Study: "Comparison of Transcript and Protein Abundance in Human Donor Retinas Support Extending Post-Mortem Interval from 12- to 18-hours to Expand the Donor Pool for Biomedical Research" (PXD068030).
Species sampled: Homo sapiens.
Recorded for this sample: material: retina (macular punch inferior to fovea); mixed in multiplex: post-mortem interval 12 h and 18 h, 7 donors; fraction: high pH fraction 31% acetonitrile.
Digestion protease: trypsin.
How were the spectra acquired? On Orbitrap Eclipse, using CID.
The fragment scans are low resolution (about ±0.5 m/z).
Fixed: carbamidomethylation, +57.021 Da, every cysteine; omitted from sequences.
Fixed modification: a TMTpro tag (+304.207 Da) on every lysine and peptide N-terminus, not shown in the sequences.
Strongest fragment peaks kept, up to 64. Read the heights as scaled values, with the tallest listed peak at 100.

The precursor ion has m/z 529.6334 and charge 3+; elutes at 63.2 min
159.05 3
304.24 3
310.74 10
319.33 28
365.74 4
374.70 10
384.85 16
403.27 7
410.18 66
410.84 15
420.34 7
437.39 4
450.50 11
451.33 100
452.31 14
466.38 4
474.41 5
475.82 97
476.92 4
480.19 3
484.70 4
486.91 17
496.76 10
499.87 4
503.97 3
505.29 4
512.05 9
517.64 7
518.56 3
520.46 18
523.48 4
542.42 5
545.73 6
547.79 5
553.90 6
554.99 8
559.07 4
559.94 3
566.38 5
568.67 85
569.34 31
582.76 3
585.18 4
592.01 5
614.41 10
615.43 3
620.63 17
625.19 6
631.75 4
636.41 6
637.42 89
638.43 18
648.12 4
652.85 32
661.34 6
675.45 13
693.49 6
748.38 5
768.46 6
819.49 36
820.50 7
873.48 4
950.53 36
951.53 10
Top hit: DLSQAMWK
Posterior probability: 0.99
Modified residues: only the fixed ones; Molecular formula: C59[13C]14H117N13[15N]4O19S; Bond coverage: 4 of 7; Protein: Unconventional myosin-Ib (MYO1B, O43795); Position in protein: 537-544; Precursor neutral mass: 1585.878 Da
Labelled peaks:
y1 +K 451.33
y2 +W 637.42
y2++ 319.33
y3 +M 768.46
y3++ 384.85
b4 748.38
b4++ 374.70
b5 +A 819.49
b5++ 410.18
b6 +M 950.53
b6++ 475.82
b7++ +W 568.67
b4-H2O++ 365.74
a2 505.29
immonium W 159.05
y1 isotope 452.31
y2 isotope 638.43
b5 isotope 820.50
b6 isotope 951.53